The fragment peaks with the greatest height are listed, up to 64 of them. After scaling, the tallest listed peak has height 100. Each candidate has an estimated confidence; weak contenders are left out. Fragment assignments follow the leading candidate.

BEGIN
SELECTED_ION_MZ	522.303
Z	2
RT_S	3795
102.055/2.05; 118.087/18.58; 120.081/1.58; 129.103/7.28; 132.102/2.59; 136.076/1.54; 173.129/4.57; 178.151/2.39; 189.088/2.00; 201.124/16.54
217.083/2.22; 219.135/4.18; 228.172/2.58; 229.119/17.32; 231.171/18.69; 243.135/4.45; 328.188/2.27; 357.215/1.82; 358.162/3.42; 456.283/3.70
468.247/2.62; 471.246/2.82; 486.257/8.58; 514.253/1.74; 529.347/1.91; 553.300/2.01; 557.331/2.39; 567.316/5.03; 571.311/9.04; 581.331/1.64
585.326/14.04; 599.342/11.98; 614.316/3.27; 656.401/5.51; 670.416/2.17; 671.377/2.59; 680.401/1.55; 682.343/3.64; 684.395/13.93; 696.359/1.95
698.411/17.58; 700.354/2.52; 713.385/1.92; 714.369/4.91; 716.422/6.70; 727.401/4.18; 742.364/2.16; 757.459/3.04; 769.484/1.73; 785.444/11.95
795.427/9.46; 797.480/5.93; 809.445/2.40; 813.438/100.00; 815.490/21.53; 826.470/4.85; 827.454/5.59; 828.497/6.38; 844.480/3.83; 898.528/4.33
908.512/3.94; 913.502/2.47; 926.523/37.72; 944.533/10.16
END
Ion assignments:
118.087 → y1 +V
231.171 → y2 +L
716.422 → y6
815.490 → y7 +V
944.533 → y8 +E
229.119 → b2 +VE
328.188 → b3 +V
456.283 → b4 +K
571.311 → b5 +D
684.395 → b6 +I
813.438 → b7 +E
926.523 → b8 +L
698.411 → y6-H2O
797.480 → y7-H2O
553.300 → b5-H2O
795.427 → b7-H2O
908.512 → b8-H2O
201.124 → a2
656.401 → a6
785.444 → a7
898.528 → a8
228.172 → internal VK
243.135 → internal IE
357.215 → internal EVK
358.162 → internal DIE
471.246 → internal DIEL
486.257 → internal KDIE
102.055 → imm E
Best candidate: VEVKDIELV, almost certain
Modifications: none; From protein: Nascent polypeptide-associated complex subunit alpha (NACA, Q13765); Location: 176-184; Species: Homo sapiens; Observed mass: 1042.591 Da; Stretches of unproven order: none

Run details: organism=Homo sapiens. Experimental condition: strain: ECN90 beta-cell line; material: pancreatic beta cells; treatment: interferon-alpha; fraction: even HPLC fractions pool. Peptides analyzed as is, no protease digest. Mass spectrometer used: Q Exactive HF.